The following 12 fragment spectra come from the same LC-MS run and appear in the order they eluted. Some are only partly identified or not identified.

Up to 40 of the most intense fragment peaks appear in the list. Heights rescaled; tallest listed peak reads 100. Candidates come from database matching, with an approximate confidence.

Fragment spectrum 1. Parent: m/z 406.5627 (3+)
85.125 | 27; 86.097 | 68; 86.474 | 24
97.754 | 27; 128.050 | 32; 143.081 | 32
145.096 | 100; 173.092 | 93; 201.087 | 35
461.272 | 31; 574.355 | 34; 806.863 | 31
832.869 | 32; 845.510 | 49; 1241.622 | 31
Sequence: TAAESAILEGKK (90%)
Matched intensity: 68% | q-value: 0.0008 | Protein match: Pilin (pilA, Q8KQ18) | Residues the ladder does not order: T1-A2, A3-E4, S5-I7, E9-K12
Peak annotations: 461.27: y4, 574.36: y5, 845.51: y8, 173.09: b2, 145.10: a2, 143.08: internal AA, 201.09: internal AE, 86.10: immonium L/I

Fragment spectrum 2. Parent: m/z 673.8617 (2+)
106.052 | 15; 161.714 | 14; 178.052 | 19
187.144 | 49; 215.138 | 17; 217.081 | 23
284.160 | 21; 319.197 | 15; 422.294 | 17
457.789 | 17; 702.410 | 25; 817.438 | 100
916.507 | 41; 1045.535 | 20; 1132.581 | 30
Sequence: TLESVSGGWRVR (90%)
Matched intensity: 61% | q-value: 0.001 | Residues the ladder does not order: T1-L2, E3-S4, S6-R12
Peak annotations: 817.44: y7, 916.51: y8, 1132.58: y10, 215.14: b2, 187.14: a2, 217.08: internal ES

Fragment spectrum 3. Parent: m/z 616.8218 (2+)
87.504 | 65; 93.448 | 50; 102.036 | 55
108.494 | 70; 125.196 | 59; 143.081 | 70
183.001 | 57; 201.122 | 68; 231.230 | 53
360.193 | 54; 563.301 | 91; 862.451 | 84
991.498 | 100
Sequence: AAVEEAVSSIEK (90%)
Matched intensity: 39% | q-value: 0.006 | Residues the ladder does not order: E5-V7, S8-K12
Peak annotations: 563.30: y5, 862.45: y8, 991.50: y9, 143.08: b2

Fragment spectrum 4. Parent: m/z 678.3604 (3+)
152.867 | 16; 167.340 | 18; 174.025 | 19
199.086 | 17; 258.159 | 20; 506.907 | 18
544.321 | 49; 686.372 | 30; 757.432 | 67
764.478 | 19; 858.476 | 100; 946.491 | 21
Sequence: LDDKLTPYTQTGGVLQQR (90%)
Matched intensity: 68% | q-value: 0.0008 | Residues the ladder does not order: L1-T6, P7-Y8, T9-Q10, G12-V14, L15-R18
Peak annotations: 544.32: y4, 757.43: y7, 858.48: y8, 686.37: b6, 946.49: b8

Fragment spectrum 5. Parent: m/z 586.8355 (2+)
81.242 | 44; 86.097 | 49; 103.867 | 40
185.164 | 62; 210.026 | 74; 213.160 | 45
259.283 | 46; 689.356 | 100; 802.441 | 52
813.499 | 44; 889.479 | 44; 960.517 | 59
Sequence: VLASLSLEAGGR (90%)
Matched intensity: 62% | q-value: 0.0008 | Protein match: Immunomodulating metalloprotease (impA, Q9I5W4) | Residues the ladder does not order: V1-L2, S6-R12
Peak annotations: 689.36: y7, 802.44: y8, 889.48: y9, 960.52: y10, 213.16: b2, 185.16: a2, 86.10: immonium L/I

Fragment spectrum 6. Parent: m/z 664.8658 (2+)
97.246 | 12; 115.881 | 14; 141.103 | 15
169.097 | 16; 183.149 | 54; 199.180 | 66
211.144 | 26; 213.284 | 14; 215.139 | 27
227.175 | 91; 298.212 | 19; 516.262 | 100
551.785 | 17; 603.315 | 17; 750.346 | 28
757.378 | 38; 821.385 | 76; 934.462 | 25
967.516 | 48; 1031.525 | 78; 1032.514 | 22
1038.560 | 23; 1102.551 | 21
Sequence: LLAPIAM[Oxidation]EEGLR (99%)
Matched intensity: 85% | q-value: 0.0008 | Protein match: Elongation factor Tu (tuf, A0A109XX44) | Residues the ladder does not order: E8-R12
Peak annotations: 603.32: y5, 750.35: y6, 821.39: y7, 934.46: y8, 1031.53: y9, 516.26: y9(2+), 1102.55: y10, 551.79: y10(2+), 227.18: b2, 298.21: b3, 967.52: y9-64, 1038.56: y10-64, 199.18: a2, 141.10: internal AP-28, 169.10: internal AP, 183.15: internal PI-28, 211.14: internal PI

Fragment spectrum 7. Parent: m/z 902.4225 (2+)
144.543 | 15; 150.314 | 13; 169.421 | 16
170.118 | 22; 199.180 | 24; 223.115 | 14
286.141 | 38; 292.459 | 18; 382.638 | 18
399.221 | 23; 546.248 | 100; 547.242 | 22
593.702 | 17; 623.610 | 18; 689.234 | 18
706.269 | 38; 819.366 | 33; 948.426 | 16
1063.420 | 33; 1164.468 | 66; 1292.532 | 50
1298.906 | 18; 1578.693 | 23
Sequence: LLDGLQTDELC[Carbamidomethyl]PC[Carbamidomethyl]NR (99%)
Matched intensity: 59% | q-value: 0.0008 | Protein match: Alkyl hydroperoxide reductase C (AL504_12335, A0A0A5JL48) | Residues the ladder does not order: L1-G4, D8-E9, P12-R15
Peak annotations: 546.25: y4, 706.27: y5, 819.37: y6, 1063.42: y8, 1164.47: y9, 1292.53: y10, 399.22: b4, 689.23: y5-17, 199.18: a2

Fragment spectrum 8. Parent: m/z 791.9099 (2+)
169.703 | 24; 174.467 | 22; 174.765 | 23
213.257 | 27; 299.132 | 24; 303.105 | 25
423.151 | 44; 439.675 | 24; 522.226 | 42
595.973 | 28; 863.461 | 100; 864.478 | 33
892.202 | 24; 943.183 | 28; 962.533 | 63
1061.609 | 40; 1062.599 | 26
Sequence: SGYDVVVPSNSFLAK (90%)
Matched intensity: 48% | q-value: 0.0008 | Protein match: Putrescine-binding periplasmic protein SpuD (spuD, Q9I6J1) | Residues the ladder does not order: S1-D4, P8-K15
Peak annotations: 863.46: y8, 962.53: y9, 1061.61: y10, 423.15: b4, 522.23: b5

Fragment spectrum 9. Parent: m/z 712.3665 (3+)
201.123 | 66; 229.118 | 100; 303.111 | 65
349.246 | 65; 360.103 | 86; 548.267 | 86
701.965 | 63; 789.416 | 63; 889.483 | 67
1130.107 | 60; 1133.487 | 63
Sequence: LDEDVIGVYKDVLQTQDGK (60%)
Peak annotations: 548.27: y5, 789.42: y7, 889.48: y16(2+), 229.12: b2, 201.12: a2, 360.10: internal DED

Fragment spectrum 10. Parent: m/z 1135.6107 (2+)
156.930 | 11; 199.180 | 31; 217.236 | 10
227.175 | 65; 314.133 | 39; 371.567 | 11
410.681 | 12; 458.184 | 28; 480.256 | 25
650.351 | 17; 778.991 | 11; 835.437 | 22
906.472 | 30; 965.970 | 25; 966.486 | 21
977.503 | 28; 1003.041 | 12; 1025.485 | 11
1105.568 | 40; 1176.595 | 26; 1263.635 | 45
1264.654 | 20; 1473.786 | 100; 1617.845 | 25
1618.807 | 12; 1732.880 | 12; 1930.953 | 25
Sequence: ILIPTDGSPLSAQAANAGISFAR (99%)
Matched intensity: 81% | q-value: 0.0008 | Protein match: Universal stress protein (AL504_14925, A0A0D6FXC9) | Residues the ladder does not order: P4-T5, G7-S8, P9-L10, N16-A17, G18-I19, S20-R23
Peak annotations: 480.26: y4, 650.35: y6, 835.44: y8, 906.47: y9, 977.50: y10, 1105.57: y11, 1176.60: y12, 1263.64: y13, 1473.79: y15, 1617.85: y17, 1732.88: y18, 1930.95: y20, 965.97: y20(2+), 227.18: b2, 199.18: a2, 314.13: internal PTD, 458.18: internal PTDGS

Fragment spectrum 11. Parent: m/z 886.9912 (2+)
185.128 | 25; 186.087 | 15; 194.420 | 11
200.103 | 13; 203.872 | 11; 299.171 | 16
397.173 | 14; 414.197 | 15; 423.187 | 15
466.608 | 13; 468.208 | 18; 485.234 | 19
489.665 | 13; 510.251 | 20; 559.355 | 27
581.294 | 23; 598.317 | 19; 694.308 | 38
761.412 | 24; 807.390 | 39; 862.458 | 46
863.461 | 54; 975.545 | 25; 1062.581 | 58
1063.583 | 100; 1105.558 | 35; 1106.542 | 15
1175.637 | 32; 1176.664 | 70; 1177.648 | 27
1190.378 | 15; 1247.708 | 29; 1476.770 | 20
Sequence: LAIDNALSITSDGLTIR (90%)
Matched intensity: 33% | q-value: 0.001 | Protein match: Exotoxin A (eta, P11439) | Residues the ladder does not order: L1-A2, I3-A6, S11-D12, G13-R17
Peak annotations: 559.36: y5, 761.41: y7, 862.46: y8, 975.55: y9, 1062.58: y10, 185.13: b2, 598.32: b6, 510.25: b5-17, 581.29: b6-17, 299.17: internal NAL, 414.20: internal AIDN

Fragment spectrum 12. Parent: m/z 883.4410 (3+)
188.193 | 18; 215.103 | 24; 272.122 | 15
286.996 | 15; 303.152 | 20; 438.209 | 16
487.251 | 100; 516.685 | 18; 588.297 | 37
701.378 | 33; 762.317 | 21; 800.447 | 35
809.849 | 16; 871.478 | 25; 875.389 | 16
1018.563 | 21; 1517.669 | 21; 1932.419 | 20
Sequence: VDGEELLVM[Oxidation]REDDIFAVLTPQDK (90%)
Matched intensity: 66% | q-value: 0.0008 | Protein match: Co-chaperonin GroES (groES, A0A1R1JRD7) | Residues the ladder does not order: V1-D2, E4-D13, P20-K23
Peak annotations: 487.25: y4, 588.30: y5, 701.38: y6, 800.45: y7, 871.48: y8, 1018.56: y9, 215.10: b2, 272.12: b3, 1517.67: b13

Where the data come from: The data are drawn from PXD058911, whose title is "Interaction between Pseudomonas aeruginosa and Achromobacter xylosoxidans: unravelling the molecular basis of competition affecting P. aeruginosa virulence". Species in the dataset: Pseudomonas aeruginosa and Achromobacter xylosoxidans. The study examines how interaction with Achromobacter xylosoxidans reduces the virulence of Pseudomonas aeruginosa, using label-free proteomics. Proteins were run briefly into SDS-PAGE, excised as a single band, trypsin-digested, and the peptides analysed label-free by LC-MS/MS on a Q Exactive HF. The proteins underwent trypsin digestion. The mass spectrometer was Q Exactive HF.